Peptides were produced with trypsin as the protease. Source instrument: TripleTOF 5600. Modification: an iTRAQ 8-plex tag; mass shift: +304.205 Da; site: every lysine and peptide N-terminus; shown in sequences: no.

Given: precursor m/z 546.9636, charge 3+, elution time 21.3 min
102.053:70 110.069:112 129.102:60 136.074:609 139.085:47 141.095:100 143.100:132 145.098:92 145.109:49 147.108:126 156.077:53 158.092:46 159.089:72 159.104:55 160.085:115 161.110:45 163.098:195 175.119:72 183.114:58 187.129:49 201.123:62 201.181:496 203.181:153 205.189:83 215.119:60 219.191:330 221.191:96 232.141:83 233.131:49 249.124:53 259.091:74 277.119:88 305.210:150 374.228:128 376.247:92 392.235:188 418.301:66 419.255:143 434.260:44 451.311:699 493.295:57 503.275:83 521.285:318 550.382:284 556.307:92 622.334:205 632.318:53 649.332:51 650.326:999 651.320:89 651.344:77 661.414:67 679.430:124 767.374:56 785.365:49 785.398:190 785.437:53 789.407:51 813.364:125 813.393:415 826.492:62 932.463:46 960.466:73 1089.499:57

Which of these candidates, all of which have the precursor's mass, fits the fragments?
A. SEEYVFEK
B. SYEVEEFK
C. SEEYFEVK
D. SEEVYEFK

Option: C; peptide: SEEYFEVK. In terms of matched b and y ions, the counts are 5 for A, 1 for B, 9 for C and 3 for D.

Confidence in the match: confident
Labelled peaks: E immonium at 102.05, Y immonium at 136.07, FE-CO internal at 249.12, EE internal at 259.09, FE internal at 277.12, tag ion at 305.21, y1 at 451.31, a2 at 493.30, b2-H2O at 503.28, b2 at 521.29, y2 at 550.38, a3 at 622.33, b3-H2O at 632.32, b3 at 650.33, y3-H2O at 661.41, y3 at 679.43, a4 at 785.40, b4 at 813.39, y4 at 826.49, a5 at 932.46, b5 at 960.47, b6 at 1089.50